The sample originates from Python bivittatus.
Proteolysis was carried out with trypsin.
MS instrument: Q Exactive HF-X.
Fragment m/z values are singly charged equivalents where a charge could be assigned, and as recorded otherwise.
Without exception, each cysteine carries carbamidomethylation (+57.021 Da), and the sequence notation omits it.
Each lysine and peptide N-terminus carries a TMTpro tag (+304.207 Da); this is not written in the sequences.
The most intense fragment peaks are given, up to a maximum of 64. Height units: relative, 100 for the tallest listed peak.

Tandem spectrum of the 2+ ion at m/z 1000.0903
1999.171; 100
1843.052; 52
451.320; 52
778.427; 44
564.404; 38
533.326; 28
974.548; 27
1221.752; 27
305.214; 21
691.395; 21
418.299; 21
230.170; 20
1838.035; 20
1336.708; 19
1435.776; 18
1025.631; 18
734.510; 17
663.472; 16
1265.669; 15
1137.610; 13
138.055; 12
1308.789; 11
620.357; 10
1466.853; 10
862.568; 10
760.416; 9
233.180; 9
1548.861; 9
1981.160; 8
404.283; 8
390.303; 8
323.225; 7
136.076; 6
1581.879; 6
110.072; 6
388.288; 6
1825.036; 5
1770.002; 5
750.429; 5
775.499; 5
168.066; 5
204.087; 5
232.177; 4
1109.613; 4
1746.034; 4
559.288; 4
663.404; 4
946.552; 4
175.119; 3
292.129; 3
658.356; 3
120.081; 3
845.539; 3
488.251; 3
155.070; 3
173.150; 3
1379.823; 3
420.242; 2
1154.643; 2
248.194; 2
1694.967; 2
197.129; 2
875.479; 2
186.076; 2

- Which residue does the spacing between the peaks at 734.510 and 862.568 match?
  Measured gap 128.058 versus residue mass 128.059: a match to glutamine (Q).

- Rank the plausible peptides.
  IDSASPVYQAVLK
Match confidence: 99%

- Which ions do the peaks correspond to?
  136.08: imm Y | 197.13: int PV | 292.13: int YQ | 305.21: intact tag | 390.30: a1 | 418.30: b1 | 451.32: y1 | 488.25: int PVYQ | 533.33: b2 | 559.29: int PVYQA | 564.40: y2 | 620.36: b3 | 658.36: int PVYQAV | 663.40: a4 | 663.47: y3 | 691.40: b4 | 734.51: y4 | 750.43: a5 | 760.42: b5-H2O | 778.43: b5 | 845.54: y5-NH3 | 862.57: y5 | 875.48: b6 | 946.55: a7 | 974.55: b7 | 1025.63: y6 | 1109.61: a8 | 1137.61: b8 | 1221.75: y8 | 1265.67: b9 | 1308.79: y9 | 1336.71: b10 | 1379.82: y10 | 1435.78: b11 | 1466.85: y11 | 1548.86: b12 | 1581.88: y12 | 1999.17: prec